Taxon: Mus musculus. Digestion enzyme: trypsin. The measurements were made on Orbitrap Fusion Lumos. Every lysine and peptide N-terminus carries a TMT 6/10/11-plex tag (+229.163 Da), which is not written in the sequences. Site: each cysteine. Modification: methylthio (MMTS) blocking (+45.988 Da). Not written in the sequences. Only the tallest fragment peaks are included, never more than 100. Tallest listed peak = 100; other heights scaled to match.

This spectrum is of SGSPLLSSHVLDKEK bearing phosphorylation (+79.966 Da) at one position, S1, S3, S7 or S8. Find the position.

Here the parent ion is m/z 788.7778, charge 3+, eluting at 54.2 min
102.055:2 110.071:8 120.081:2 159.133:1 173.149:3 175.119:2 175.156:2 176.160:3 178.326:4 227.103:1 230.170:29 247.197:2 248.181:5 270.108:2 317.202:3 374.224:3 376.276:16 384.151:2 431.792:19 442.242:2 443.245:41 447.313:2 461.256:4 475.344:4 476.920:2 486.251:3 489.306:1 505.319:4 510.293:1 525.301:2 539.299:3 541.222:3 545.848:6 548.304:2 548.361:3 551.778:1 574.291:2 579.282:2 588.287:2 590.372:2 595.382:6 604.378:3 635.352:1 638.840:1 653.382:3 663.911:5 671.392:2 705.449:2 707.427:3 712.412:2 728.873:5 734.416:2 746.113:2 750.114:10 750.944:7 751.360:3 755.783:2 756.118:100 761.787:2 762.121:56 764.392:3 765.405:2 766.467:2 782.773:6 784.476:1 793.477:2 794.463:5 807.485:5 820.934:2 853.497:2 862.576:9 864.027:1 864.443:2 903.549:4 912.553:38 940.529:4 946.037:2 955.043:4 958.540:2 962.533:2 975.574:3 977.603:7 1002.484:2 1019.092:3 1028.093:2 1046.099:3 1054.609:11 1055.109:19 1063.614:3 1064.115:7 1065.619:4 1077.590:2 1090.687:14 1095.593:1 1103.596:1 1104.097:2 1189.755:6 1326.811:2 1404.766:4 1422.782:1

S3 bears the modification, and the peptide is SGS[+79.9663]PLLSSHVLDKEK. Localization to S3 is in line with b_1 at 317.202 and b_2 at 374.224; localization to S1 is not. The site that agrees with y_9++ at 750.944, y_10++ at 807.485 and y_12++ at 912.553 is S3 and not S7. For y_9++ at 750.944, y_10++ at 807.485 and y_12++ at 912.553, S3 gives a match and placement on S8 gives none.

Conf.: 0.99
Explained peaks:
102.055	E immonium
110.071	H immonium
230.170	intact tag
317.202	b_1
374.224	b_2
376.276	y_1
431.792	y_3++
443.245	b_3-H3PO4
489.306	y_4++
505.319	y_2
539.299	b_9-H3PO4++
541.222	b_3
545.848	y_5++
579.282	b_9-H2O++
588.287	b_9++
595.382	y_6++
635.352	internal-PLLSSH
653.382	b_5-H3PO4
663.911	y_7++
707.427	y_8++
750.944	y_9++
751.360	b_5
756.118	parent-H3PO4+++
766.467	b_6-H3PO4
782.773	parent-H2O+++
807.485	y_10++
853.497	b_7-H3PO4
862.576	y_3
864.027	y_11++
864.443	b_6
903.549	y_12-H2O++
912.553	y_12++
940.529	b_8-H3PO4
946.037	b_14-H3PO4++
975.574	y_14-H3PO4++
977.603	y_4
1077.590	b_9-H3PO4
1090.687	y_5
1189.755	y_6
1326.811	y_7
1404.766	b_12-H3PO4